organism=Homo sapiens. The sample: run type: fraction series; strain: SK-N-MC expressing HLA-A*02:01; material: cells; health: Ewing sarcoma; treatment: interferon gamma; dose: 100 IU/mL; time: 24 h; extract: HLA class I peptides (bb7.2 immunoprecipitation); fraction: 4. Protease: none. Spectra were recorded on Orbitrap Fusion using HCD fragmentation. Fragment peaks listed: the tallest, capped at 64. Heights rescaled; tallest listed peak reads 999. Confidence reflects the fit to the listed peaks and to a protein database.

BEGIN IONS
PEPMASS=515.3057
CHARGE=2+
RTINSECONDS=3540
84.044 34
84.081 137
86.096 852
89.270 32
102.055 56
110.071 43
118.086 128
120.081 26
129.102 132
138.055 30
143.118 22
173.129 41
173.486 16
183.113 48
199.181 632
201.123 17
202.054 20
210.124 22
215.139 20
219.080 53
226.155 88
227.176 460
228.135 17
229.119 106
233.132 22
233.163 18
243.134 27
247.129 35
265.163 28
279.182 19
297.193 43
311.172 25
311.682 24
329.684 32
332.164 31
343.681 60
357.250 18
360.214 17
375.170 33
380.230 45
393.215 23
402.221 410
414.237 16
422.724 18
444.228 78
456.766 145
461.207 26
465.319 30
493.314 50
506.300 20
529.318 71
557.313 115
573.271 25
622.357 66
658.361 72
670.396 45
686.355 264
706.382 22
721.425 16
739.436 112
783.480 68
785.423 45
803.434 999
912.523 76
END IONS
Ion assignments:
m/z 118.086: y1 +V
m/z 247.129: y2 +E
m/z 360.214: y3 +I
m/z 706.382: y6 +KAM[Oxidation]
m/z 803.434: y7 +P
m/z 402.221: y7 2+
m/z 227.176: b2 +LL
m/z 670.396: b6
m/z 783.480: b7 +I
m/z 912.523: b8 +E
m/z 456.766: b8 2+
m/z 229.119: y2-H2O
m/z 739.436: y7-CH4SO
m/z 785.423: y7-H2O
m/z 393.215: y7-H2O 2+
m/z 199.181: a2
m/z 506.300: parent-H2O 2+
m/z 215.139: IE-CO internal
m/z 219.080: AM[Oxidation] internal
m/z 226.155: PK internal
m/z 243.134: IE internal
m/z 297.193: PKA internal
m/z 332.164: AM[Oxidation]I internal
m/z 444.228: PKAM[Oxidation] internal
m/z 461.207: AM[Oxidation]IE internal
m/z 557.313: PKAM[Oxidation]I internal
m/z 686.355: PKAM[Oxidation]IE internal
m/z 84.044: imm. E-H2O
m/z 84.081: imm. K-NH3
m/z 86.096: imm. L/I
m/z 102.055: imm. E
Rank 1: LLPKAM[Oxidation]IEV
Chance of being right: 99%
Mods: oxidation on M6
Elemental formula: C47H84N10O13S
Precursor mass error: +2.8 ppm
Bond coverage: 5 of 8
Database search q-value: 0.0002
Protein match: Golgi-specific brefeldin A-resistance guanine nucleotide exchange factor 1 (GBF1, Q92538)
Position in protein: 1043-1051